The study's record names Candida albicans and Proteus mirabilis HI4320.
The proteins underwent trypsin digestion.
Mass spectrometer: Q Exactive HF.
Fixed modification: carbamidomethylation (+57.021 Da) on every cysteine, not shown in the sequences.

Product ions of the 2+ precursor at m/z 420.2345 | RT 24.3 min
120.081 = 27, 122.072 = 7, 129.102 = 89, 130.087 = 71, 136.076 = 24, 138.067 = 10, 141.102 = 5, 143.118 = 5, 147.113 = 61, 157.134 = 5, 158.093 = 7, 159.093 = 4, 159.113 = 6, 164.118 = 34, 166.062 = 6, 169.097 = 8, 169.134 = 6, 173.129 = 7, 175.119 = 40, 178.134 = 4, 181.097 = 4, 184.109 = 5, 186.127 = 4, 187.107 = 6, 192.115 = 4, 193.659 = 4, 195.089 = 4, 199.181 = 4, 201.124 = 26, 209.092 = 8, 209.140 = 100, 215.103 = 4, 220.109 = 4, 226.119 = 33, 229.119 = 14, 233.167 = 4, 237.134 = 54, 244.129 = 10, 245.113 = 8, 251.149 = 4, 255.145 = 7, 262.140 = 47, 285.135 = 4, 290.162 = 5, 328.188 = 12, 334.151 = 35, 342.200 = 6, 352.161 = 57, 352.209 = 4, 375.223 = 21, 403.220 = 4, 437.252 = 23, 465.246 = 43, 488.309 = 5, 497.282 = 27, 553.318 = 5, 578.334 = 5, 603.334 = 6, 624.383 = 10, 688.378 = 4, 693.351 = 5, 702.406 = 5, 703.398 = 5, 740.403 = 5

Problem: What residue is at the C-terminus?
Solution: Lysine, symbol K.

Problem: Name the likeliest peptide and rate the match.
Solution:
* HVDILDK | high, 99%

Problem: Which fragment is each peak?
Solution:
147.113: y_1
262.140: y_2
375.223: y_3
488.309: y_4
603.334: y_5
702.406: y_6
237.134: b_2
352.161: b_3
465.246: b_4
578.334: b_5
693.351: b_6
129.102: y_1-H2O
130.087: y_1-NH3
244.129: y_2-H2O
245.113: y_2-NH3
334.151: b_3-H2O
209.140: a_2
437.252: a_4
187.107: int(VD-CO)
201.124: int(DI-CO)
215.103: int(VD)
229.119: int(DI)
328.188: int(VDI)
342.200: int(DIL)